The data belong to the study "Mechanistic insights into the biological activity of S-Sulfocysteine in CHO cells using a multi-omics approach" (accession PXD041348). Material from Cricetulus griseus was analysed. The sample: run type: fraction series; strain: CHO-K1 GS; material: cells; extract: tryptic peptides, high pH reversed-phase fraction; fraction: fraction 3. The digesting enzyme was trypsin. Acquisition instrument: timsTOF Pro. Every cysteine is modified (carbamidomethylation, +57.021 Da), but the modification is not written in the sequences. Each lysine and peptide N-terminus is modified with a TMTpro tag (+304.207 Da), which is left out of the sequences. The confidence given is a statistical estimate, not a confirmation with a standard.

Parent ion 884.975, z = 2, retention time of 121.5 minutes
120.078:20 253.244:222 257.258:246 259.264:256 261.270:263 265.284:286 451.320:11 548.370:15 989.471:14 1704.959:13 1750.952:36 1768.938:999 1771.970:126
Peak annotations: 451.32 y1 +K; 989.47 b5; 1768.94 p; 120.08 imm(F)
Putative peptide: TFCFESLEK
Est. probability: 0.90
Elemental formula: C68[13C]14H127N13[15N]4O23S; Calculated monoisotopic mass: 1767.9363 Da; Explained intensity: 42%; Backbone bonds with an ion: 2 of 8; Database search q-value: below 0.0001; Protein: Ubiquitin-like modifier-activating enzyme 6 (Uba6, A0A8C2LMY7); Residues: 296-304; Taxon: Cricetulus griseus; Measured neutral mass: 1767.935 Da; Order not fixed by the main ion series: T1-E5, S6-E8